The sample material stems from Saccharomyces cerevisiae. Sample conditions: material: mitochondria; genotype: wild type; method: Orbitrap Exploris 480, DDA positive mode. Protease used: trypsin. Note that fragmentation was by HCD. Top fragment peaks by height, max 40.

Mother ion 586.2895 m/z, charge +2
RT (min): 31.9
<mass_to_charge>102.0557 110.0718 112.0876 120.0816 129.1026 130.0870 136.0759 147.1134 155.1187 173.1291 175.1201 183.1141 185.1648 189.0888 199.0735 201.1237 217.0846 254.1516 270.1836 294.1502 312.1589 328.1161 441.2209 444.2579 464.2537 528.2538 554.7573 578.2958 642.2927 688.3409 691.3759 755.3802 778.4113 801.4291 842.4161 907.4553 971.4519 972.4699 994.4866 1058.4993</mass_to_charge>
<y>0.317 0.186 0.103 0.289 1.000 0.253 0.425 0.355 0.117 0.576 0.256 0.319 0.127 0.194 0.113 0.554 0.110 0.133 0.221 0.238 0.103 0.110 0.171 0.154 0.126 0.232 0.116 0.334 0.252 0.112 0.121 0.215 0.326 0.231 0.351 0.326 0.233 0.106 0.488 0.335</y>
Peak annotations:
m/z 147.1134: y1 +K
m/z 294.1502: y2 +M(ox)
m/z 441.2209: y3 +F
m/z 528.2538: y4 +S
m/z 642.2927: y5 +N
m/z 755.3802: y6 +L
m/z 842.4161: y7 +S
m/z 971.4519: y8 +E
m/z 1058.4993: y9 +S
m/z 201.1237: b2 +LS
m/z 129.1026: y1-18
m/z 130.0870: y1-17
m/z 464.2537: y4-64
m/z 578.2958: y5-64
m/z 778.4113: y7-64
m/z 907.4553: y8-64
m/z 994.4866: y9-64
m/z 183.1141: b2-18
m/z 312.1589: b3-18
m/z 173.1291: a2
m/z 189.0888: internal SE-28
m/z 199.0735: internal SE-18
m/z 217.0846: internal SE
m/z 102.0557: imm(E)
m/z 120.0816: imm(F)
Leading candidate: LSESLNSFM(ox)K (99%)
Molecular formula: C50H82N12O18S
Calculated monoisotopic mass: 1170.5591 Da
Backbone bonds with an ion: 9 of 9
Protein match: Pyruvate dehydrogenase complex protein X component, mitochondrial (PDX1, P16451)
Residues: 281-290
Residues the ladder does not order: none